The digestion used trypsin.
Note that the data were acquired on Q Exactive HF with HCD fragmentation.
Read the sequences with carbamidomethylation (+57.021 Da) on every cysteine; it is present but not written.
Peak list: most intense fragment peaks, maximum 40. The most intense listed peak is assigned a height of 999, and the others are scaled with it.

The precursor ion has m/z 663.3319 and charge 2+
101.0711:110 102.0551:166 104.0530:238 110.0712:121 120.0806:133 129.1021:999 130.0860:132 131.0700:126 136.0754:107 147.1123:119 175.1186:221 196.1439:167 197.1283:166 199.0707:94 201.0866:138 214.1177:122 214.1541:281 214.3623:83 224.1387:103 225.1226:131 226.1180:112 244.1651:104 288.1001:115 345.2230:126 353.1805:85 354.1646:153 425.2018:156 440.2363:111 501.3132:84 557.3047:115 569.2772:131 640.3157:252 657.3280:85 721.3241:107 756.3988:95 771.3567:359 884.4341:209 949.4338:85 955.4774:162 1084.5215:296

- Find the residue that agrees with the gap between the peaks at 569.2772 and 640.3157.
  The separation is 71.0385, consistent with alanine (A) at residue mass 71.0371.

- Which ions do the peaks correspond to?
  175.1186: y_1
440.2363: y_3
569.2772: y_4
640.3157: y_5
771.3567: y_6
884.4341: y_7
955.4774: y_8
1084.5215: y_9
224.1387: b_2-18
225.1226: b_2-17
353.1805: b_3-18
354.1646: b_3-17
425.2018: b_4-17
101.0711: a_1
214.1541: a_2
201.0866: internal-EA
102.0551: imm. E
104.0530: imm. M
110.0712: imm. H

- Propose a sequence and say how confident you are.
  {"QLEALMAEHQR": "99%"}